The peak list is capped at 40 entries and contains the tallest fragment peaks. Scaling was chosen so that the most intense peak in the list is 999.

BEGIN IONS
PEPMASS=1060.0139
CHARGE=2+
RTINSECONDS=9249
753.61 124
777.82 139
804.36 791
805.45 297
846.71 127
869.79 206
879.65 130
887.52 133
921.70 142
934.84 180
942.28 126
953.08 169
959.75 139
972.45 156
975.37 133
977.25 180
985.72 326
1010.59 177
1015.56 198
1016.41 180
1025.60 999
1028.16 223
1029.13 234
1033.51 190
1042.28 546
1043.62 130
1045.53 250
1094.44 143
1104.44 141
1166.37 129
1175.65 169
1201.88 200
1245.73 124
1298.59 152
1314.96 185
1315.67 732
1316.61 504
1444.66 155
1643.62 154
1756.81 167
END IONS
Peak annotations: 804.36 is y7 | 975.37 is y9 +GN | 1104.44 is y10 +E | 1010.59 is y18 2+ | 1015.56 is b9 | 1315.67 is b12 +EGN | 985.72 is b18 2+ | 1298.59 is b12-NH3 | 805.45 is y7 isotope | 1316.61 is b12 isotope
Interpretation: VYGIDKPLEEGNPDDILTM (90%)
Modified residues: none
Molecular formula: C93H147N21O33S
Error: -2.8 ppm
Cleavages seen: 5 of 18
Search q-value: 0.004
Precursor neutral mass: 2118.013 Da
Cleavage: one end was not made by the enzyme
Residues whose order the peaks leave open: Y2-E9, G11-N12, P13-T18

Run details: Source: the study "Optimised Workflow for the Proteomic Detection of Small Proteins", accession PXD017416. Conditions of this sample: organism: Bacillus subtilis; strain: 168 trp+; material: cells; extract: Arg-C digest; method: LTQ Orbitrap Elite, CID. Frag. method: CID. Low-resolution MS/MS; allow 0.5 m/z on fragment masses.